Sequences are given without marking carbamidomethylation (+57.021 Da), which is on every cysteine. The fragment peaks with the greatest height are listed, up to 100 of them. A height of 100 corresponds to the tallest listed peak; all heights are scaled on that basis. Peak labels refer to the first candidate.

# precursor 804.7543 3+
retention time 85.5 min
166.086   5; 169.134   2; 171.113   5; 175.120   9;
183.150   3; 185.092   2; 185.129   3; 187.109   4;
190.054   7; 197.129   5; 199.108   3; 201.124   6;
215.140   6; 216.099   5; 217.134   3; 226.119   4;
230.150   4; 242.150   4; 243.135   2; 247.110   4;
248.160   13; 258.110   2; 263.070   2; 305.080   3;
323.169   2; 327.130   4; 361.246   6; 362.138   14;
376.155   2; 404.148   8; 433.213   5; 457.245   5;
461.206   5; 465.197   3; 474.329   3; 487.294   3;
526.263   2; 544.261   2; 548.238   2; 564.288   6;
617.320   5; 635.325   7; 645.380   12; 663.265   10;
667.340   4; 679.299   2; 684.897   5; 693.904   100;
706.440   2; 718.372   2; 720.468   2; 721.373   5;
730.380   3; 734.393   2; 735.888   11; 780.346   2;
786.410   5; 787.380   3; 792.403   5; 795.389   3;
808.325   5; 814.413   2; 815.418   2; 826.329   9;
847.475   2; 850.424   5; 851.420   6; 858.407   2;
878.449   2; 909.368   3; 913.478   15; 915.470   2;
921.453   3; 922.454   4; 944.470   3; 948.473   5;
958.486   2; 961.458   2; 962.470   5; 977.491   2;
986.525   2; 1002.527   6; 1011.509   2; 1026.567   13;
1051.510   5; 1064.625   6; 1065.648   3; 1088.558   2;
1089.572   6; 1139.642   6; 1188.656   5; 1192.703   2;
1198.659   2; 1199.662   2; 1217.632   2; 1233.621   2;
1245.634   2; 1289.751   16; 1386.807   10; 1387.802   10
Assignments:
248.160 → y2
361.246 → y3
474.329 → y4
720.468 → y6
1064.625 → y10
1192.703 → y11
1289.751 → y12
645.380 → y12++
1386.807 → y13
693.904 → y13++
247.110 → b2
362.138 → b3
461.206 → b4
548.238 → b5
663.265 → b6
826.329 → b7
230.150 → y2-H2O
684.897 → y13-H2O++
808.325 → b7-H2O
433.213 → a4
171.113 → internal-TP-CO
187.109 → internal-VS
197.129 → internal-IT-H2O
199.108 → internal-TP
201.124 → internal-VT
215.140 → internal-IT
226.119 → internal-PQ
263.070 → internal-M(+15.99)D
323.169 → internal-PPQ
465.197 → internal-VSDY
1387.802 → y13 isotope
Interpretation: VM(+15.99)DVSDYVTPPQGTSVFVIITK
Assignment confidence: secure, 99%
Modified residues: oxidation on M2
Calculated mass: 2411.2294 Da
Error: +4.8 ppm
Share of listed intensity explained: 51%
Bond coverage: 14 of 21
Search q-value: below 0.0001
Neutral mass: 2411.241 Da
Order taken from the database: V1-M2, V8-T9, G13-V16, F17-V18, T21-K22

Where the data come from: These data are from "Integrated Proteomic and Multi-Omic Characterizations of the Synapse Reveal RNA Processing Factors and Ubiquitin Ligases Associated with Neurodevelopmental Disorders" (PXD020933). Species in the dataset: Homo sapiens and Mus musculus. Digestion was done with trypsin. Note that the data were acquired on Q Exactive with HCD fragmentation.